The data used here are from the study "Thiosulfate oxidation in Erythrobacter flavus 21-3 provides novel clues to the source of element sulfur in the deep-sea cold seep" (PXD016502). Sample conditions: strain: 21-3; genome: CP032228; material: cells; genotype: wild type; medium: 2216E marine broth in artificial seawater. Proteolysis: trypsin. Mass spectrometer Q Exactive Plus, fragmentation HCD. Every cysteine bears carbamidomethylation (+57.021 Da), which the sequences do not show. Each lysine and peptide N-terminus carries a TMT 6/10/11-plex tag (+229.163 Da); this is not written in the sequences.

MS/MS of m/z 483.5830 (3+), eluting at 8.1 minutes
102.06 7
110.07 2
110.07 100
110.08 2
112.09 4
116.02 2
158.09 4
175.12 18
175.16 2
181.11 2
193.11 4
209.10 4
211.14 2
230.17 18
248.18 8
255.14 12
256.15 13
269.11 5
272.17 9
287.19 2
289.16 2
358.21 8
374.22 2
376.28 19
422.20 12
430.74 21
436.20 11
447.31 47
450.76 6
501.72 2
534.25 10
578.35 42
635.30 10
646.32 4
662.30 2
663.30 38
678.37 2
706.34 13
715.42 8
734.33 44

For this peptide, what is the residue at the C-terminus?
Lysine [K].

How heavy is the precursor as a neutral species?
The m/z less the proton mass (1.00728), all multiplied by 3, is 1447.727 Da.

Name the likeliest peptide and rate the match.
GSCEAHMAK
Certainty: 99%

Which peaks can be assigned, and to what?
102.06 E immonium, 110.07 H immonium, 181.11 internal AH-CO, 209.10 internal AH, 230.17 tag ion, 269.11 internal HM, 287.19 b1+, 358.21 y4++, 374.22 b2+, 376.28 y1+, 436.20 b6++, 447.31 y2+, 501.72 b7++, 534.25 b3+, 578.35 y3+, 635.30 a4+, 663.30 b4+, 706.34 a5+, 715.42 y4+, 734.33 b5+

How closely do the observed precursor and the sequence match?
Compared with the calculated m/z (483.5845), the error amounts to -3.2 ppm.